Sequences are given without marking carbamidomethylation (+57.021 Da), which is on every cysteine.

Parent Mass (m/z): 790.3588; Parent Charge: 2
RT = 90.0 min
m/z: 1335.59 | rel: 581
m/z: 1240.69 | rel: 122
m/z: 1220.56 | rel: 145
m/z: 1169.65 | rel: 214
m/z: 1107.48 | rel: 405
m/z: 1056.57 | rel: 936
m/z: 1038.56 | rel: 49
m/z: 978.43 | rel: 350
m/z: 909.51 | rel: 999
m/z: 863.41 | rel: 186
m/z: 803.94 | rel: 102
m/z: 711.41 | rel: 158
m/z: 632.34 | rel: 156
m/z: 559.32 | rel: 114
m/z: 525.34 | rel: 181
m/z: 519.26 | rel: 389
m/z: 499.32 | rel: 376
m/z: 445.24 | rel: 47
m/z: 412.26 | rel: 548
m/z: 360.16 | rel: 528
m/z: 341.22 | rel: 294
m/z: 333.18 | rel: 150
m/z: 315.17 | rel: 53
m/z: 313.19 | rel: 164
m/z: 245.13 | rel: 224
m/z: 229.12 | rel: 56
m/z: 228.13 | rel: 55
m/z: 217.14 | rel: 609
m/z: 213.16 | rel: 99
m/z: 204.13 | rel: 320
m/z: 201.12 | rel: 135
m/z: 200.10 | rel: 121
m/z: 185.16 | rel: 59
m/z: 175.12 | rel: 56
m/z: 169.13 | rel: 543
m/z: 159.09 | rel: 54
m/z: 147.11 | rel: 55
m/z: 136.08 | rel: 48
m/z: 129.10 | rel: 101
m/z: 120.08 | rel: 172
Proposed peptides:
  LMDLEDCALWEGK | almost certain, 99%
Molecular formula: C68H106N16O23S2
Monoisotopic mass: 1578.7058 Da
Protein match: MAX gene-associated protein (MGA, Q8IWI9)
Residues: 995-1007
Precursor neutral mass: 1578.703 Da
Identified fragments: 129.10 -> y1-H2O; 147.11 -> y1; 159.09 -> imm. W; 201.12 -> int(DL-CO); 204.13 -> y2; 217.14 -> a2; 229.12 -> int(DL); 245.13 -> b2; 315.17 -> y3-H2O; 333.18 -> y3; 360.16 -> b3; 519.26 -> y4; 632.34 -> y5; 863.41 -> y7; 978.43 -> y8; 1107.48 -> y9; 1220.56 -> y10; 1335.59 -> y11

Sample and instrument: The sample is from Homo sapiens. Enzyme used for proteolysis: trypsin. The peptide ions were fragmented by HCD.